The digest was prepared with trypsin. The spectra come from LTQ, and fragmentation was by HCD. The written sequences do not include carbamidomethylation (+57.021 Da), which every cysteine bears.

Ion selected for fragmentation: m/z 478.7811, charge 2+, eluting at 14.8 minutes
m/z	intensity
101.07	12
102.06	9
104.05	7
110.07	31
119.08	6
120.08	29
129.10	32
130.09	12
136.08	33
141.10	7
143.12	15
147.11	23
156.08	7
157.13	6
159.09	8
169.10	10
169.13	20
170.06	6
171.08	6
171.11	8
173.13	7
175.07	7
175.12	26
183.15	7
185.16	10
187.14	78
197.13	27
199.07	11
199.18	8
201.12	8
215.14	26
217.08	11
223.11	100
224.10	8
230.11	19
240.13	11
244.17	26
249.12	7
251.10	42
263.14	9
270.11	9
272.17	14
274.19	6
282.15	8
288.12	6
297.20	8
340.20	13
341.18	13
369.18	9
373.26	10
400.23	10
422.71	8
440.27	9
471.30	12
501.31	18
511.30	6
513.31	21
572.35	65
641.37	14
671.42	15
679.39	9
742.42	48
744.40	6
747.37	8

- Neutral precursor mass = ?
  955.548 Da, from (m/z − 1.00728) × 2.

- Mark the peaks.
  y1 +R 175.12 | y2 +P 272.17 | y3 +Q 400.23 | y4 +I 513.31 | y5 +Q 641.37 | y6 +T 742.42 | b2 +TL 215.14 | b2-18 197.13 | a2 187.14 | Q immonium 101.07

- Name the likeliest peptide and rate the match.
  TLTQIQPR
Reliability: 0.99

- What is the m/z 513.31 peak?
  Ion: y4. m/z: 513.31. Corresponds to the last 4 residues (IQPR), charge 1+.